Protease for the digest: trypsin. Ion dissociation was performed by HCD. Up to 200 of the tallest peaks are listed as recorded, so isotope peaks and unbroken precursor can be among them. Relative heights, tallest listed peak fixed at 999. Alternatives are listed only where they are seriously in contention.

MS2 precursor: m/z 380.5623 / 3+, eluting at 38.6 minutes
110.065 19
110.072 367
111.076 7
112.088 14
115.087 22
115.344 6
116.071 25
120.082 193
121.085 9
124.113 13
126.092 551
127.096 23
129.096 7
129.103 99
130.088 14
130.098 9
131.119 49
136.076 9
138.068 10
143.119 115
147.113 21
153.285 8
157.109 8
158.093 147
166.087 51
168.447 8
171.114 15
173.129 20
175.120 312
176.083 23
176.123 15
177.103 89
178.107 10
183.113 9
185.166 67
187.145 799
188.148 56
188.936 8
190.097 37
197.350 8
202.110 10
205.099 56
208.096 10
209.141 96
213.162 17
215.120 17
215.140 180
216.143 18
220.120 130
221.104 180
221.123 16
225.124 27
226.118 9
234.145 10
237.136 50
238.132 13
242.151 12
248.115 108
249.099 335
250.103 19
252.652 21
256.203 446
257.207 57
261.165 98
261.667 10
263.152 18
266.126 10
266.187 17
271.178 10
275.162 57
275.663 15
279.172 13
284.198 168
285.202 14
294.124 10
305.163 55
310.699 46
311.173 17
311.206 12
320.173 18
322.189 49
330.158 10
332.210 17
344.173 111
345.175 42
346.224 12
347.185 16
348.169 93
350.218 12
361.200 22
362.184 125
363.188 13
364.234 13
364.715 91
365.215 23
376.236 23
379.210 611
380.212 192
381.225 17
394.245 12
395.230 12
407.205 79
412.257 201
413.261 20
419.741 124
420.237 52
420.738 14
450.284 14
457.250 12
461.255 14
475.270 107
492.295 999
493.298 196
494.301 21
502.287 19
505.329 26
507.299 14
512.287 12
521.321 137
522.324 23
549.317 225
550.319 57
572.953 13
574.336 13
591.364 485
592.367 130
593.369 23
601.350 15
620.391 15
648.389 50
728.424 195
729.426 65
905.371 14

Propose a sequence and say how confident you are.
[+42.0106]-KLQHVLGFR
Est. probability: 0.99
Other contenders: none close

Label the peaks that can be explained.
110.07: Imm-H, 111.08: Imm-H isotope, 112.09: Imm-R-NH3, 120.08: Imm-F, 121.09: Imm-F isotope, 143.12: a1, 157.11: y1-H2O, 158.09: y1-NH3, 171.11: b1, 175.12: y1, 176.12: y1 isotope, 177.10: int(GF-CO), 178.11: int(GF-CO) isotope, 185.17: int(VL-CO), 205.10: int(GF), 209.14: int(HV-CO), 213.16: int(VL), 237.14: int(HV), 238.13: int(QH-CO), 242.15: int(LQ), 256.20: a2, 257.21: a2 isotope, 266.13: int(QH), 266.19: b2-H2O, 275.16: b4^2+, 275.66: b4^2+ isotope, 284.20: b2, 285.20: b2 isotope, 305.16: y2-NH3, 322.19: y2, 350.22: int(HVL), 361.20: y3-H2O, 362.18: y3-NH3, 363.19: y3-NH3 isotope, 364.72: y6^2+, 365.22: y6^2+ isotope, 379.21: int(LQH), 380.21: int(LQH) isotope, 394.25: b3-H2O, 395.23: b3-NH3, 412.26: b3, 413.26: b3 isotope, 420.24: y7-NH3^2+, 420.74: y7-NH3^2+ isotope, 475.27: y4-NH3, 492.30: y4, 493.30: y4 isotope, 494.30: y4 2nd isotope, 521.32: a4, 522.32: a4 isotope, 549.32: b4, 550.32: b4 isotope, 574.34: y5-NH3, 591.36: y5, 592.37: y5 isotope, 593.37: y5 2nd isotope, 620.39: a5, 648.39: b5, 728.42: y6, 729.43: y6 isotope

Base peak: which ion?
The signal at m/z 492.295 is annotated y4: the last 4 residues (LGFR), charge 1+.

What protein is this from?
Archaemetzincin-1 (AMZ1, Q400G9), residues 302 to 310.